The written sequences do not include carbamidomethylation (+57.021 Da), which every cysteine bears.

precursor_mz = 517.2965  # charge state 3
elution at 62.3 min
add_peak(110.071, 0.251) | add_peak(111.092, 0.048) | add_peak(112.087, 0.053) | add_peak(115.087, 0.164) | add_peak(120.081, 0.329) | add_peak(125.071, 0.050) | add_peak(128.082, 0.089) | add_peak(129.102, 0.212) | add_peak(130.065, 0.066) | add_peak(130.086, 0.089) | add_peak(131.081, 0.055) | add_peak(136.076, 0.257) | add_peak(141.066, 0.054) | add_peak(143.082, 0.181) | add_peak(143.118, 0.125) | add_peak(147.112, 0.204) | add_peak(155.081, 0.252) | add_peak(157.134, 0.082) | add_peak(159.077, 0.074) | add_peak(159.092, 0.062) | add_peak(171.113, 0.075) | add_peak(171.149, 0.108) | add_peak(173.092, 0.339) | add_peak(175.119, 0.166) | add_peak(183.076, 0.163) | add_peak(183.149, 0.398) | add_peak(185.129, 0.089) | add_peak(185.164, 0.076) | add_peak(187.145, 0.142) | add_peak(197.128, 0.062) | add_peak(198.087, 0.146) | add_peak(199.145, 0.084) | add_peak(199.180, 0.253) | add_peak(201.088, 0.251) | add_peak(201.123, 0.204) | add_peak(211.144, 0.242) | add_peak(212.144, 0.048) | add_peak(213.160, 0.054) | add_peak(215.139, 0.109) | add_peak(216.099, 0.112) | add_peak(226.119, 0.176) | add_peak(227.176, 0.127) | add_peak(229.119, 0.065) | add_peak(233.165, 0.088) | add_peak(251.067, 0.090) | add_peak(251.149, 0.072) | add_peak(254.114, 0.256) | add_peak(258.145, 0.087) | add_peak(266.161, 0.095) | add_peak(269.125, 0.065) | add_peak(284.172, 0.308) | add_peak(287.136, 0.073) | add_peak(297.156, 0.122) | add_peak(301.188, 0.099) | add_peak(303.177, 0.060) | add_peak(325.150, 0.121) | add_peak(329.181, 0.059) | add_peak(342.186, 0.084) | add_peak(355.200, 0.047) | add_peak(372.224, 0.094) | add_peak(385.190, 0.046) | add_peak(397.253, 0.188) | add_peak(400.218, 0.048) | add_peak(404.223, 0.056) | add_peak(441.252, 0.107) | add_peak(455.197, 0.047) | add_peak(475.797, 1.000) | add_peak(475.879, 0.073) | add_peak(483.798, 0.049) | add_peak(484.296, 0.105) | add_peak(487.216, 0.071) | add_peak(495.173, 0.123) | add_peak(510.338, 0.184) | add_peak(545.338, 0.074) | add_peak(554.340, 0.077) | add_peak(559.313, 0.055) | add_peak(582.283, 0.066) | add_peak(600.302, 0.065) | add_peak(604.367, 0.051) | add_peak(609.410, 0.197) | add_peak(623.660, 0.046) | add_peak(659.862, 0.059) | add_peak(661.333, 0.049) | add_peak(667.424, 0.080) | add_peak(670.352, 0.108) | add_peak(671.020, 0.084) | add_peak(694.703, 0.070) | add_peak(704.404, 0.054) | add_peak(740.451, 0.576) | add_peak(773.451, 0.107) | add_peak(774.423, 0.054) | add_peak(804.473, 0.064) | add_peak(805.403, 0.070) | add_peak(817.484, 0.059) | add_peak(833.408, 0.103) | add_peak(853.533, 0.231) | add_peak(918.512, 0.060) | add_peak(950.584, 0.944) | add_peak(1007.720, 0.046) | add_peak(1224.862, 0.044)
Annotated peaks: 147.112 = y1 +K, 284.172 = y2 +H, 397.253 = y3 +I, 510.338 = y4 +I, 609.410 = y5 +V, 740.451 = y6 +M, 853.533 = y7 +L, 950.584 = y8 +P, 475.797 = y8++, 604.367 = y11++ +SGL, 201.088 = b2 +EA, 487.216 = b6, 600.302 = b7 +L, 129.102 = y1-H2O, 130.086 = y1-NH3, 266.161 = y2-H2O, 183.076 = b2-H2O, 254.114 = b3-H2O, 325.150 = b4-H2O, 582.283 = b7-H2O, 173.092 = a2, 115.087 = AA-CO internal, 131.081 = AS-CO internal, 141.066 = AS-H2O internal, 143.082 = AA internal, 143.118 = GL-CO internal, 159.077 = AS internal, 171.113 = GL internal, 183.149 = LP-CO internal, 185.164 = VI-CO internal, 198.087 = ASG-H2O internal, 199.180 = II-CO internal, 211.144 = LP internal, 213.160 = VI internal, 216.099 = ASG internal, 227.176 = II internal, 251.149 = IH internal, 258.145 = SGL internal, 287.136 = AASG internal, 329.181 = ASGL internal, 342.186 = PLM internal, 355.200 = SGLP internal, 441.252 = PLMV internal, 554.340 = PLMVI internal, 667.424 = PLMVII internal, 110.071 = immonium H
Likeliest peptide: EAAASGLPLMVIIHK - 99%
Modified residues: none; Precursor error: -1.4 ppm; Share of listed intensity explained: 64%; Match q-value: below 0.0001; Observed mass: 1548.868 Da; Order not shown by the fragments: E1-A2, S5-G6

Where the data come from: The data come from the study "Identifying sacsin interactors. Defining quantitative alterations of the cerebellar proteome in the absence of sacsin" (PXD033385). Species in the dataset: Homo sapiens and Mus musculus. Sample conditions: strain: C57BL/6; material: cerebellum; genotype: wild type; extract: whole tissue lysate (8 M urea); method: Orbitrap Exploris 480. The peptides result from digestion with trypsin. Which fragmentation method? HCD.